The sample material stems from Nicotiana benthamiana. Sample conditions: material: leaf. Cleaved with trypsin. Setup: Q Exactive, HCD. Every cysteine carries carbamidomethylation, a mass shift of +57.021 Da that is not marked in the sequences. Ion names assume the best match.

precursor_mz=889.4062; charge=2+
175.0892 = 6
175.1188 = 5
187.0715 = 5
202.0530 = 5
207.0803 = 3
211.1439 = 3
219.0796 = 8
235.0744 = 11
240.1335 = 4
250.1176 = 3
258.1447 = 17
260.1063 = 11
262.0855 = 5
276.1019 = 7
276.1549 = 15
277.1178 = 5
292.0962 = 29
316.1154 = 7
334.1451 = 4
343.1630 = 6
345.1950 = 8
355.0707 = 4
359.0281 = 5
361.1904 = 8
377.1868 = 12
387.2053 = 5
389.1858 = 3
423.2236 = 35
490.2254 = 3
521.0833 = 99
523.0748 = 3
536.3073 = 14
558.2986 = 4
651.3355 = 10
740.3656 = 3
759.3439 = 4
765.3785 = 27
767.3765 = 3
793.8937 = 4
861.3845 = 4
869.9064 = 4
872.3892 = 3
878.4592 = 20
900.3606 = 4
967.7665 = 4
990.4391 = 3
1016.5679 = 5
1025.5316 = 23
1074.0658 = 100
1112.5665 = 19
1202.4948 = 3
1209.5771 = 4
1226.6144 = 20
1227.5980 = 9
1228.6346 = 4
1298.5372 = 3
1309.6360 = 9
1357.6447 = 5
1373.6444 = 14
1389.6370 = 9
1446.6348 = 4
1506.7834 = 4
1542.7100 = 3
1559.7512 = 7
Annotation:
y(2)	276.1549
y(3)	423.2236
y(4)	536.3073
y(5)	651.3355
y(6)	765.3785
y(7)	878.4592
y(8)	1025.5316
y(9)	1112.5665
y(10)	1226.6144
y(11)	1389.6370
y(13)	1559.7512
b(2)	219.0796
b(3)	276.1019
b(4)	389.1858
b(8)	900.3606
y(2)-H2O	258.1447
y(10)-NH3	1209.5771
y(13)-NH3	1542.7100
a(4)	361.1904
int(GIM(diox))	334.1451
int(IND)	343.1630
Best candidate: AM(ox)GIM(diox)NSFINDIFEK (high, 90%)
Modifications: oxidation on M2 and dioxidation on M5
Formula: C77H120N18O26S2
Bond coverage: 12 of 14
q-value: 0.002
Neutral mass: 1776.798 Da
Order taken from the database: A1-M2, E14-K15